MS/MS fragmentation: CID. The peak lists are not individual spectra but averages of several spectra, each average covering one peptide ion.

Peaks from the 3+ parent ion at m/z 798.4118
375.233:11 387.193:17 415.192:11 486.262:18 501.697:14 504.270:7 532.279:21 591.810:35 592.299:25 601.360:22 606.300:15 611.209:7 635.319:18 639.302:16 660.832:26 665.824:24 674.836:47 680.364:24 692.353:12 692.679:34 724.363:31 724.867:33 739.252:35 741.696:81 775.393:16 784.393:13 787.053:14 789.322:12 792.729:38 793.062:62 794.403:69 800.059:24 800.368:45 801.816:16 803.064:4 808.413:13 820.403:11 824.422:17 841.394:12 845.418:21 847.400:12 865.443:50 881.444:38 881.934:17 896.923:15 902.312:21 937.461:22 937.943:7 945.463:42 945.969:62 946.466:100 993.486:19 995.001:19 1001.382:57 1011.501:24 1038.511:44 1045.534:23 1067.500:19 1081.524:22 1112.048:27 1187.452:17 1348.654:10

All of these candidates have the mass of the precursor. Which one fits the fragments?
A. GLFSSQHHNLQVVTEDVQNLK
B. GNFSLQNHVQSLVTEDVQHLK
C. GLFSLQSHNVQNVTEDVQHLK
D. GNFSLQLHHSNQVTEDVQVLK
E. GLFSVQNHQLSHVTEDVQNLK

Best fit: E

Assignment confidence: 99%
Explained peaks: 387.193 b4-H2O; 486.262 b5-H2O; 504.270 b5; 591.810 y10++; 601.360 y5; 606.300 b11++; 635.319 y11++; 665.824 b12-H2O++; 674.836 b12++; 692.679 y18+++; 724.363 b13++; 724.867 b13++ 13C; 741.696 y19+++; 792.729 parent-NH3+++; 793.062 parent-NH3+++ 13C; 824.422 y14++; 845.418 y7; 865.443 b8-H2O; 881.444 y15++; 881.934 y15++ 13C; 896.923 b16++; 937.461 b17-H2O++; 937.943 b17-NH3++; 945.463 y16++; 945.969 y16++ 13C; 946.466 y8; 993.486 b9-H2O; 995.001 y17++; 1011.501 b9; 1038.511 y18++; 1045.534 y9; 1067.500 b19++; 1112.048 y19++; 1348.654 b12